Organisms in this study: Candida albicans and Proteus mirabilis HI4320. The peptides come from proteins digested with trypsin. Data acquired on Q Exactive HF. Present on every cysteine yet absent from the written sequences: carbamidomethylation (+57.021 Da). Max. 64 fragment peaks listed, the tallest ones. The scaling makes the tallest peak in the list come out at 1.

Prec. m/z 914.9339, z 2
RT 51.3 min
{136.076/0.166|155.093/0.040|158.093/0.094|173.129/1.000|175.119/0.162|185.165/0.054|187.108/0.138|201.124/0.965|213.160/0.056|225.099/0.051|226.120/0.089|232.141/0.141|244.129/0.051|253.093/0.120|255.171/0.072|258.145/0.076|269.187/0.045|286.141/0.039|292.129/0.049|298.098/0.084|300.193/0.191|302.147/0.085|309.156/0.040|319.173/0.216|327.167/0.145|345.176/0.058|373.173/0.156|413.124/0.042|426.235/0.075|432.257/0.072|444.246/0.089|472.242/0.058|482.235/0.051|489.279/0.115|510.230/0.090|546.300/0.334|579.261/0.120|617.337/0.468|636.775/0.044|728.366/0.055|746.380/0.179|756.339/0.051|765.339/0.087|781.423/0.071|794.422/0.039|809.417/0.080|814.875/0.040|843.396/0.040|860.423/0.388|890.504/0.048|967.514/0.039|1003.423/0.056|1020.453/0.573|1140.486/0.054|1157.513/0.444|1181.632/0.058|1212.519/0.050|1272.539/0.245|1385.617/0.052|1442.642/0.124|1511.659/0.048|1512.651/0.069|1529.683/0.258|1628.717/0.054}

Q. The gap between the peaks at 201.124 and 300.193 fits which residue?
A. A gap of 99.069 fits valine (V), residue mass 99.068.

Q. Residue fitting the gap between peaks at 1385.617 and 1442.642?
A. Gap of 57.025 observed, consistent with residue mass 57.021 for glycine (G).

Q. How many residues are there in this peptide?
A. 18 residues.

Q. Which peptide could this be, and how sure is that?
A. SLVSGLDHCNEAGGLSGR
Confidence: very strong, 99%

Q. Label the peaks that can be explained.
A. 158.093 y1-17, 173.129 a2, 175.119 y1, 185.165 internal-LV-28, 187.108 internal-VS, 201.124 b2, 213.160 internal-LV, 225.099 internal-DH-28, 226.120 internal-VSG-18, 232.141 y2, 244.129 internal-VSG, 253.093 internal-DH, 258.145 internal-SGL, 286.141 internal-GLD, 298.098 internal-HC, 300.193 b3, 302.147 y3-17, 319.173 y3, 373.173 internal-SGLD, 413.124 internal-DHC, 426.235 b5-18, 432.257 y4, 444.246 b5, 489.279 y5, 546.300 y6, 579.261 y11^2+, 617.337 y7, 636.775 y12^2+, 728.366 y8-18, 746.380 y8, 756.339 y15-18^2+, 765.339 y15^2+, 781.423 a8, 809.417 b8, 814.875 y16^2+, 843.396 y9-17, 860.423 y9, 1003.423 y10-17, 1020.453 y10, 1140.486 y11-17, 1157.513 y11, 1272.539 y12, 1385.617 y13, 1442.642 y14, 1511.659 y15-18, 1512.651 y15-17, 1529.683 y15

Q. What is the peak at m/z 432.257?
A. m/z 432.257 is labelled y4, which refers to the last 4 residues (LSGR), charge 1+.

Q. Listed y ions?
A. y1, y2, y3, y4, y5, y6, y7, y8, y9, y10, y11, y12, y13, y14, y15 and y16.

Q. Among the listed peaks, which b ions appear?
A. b2, b3, b5 and b8.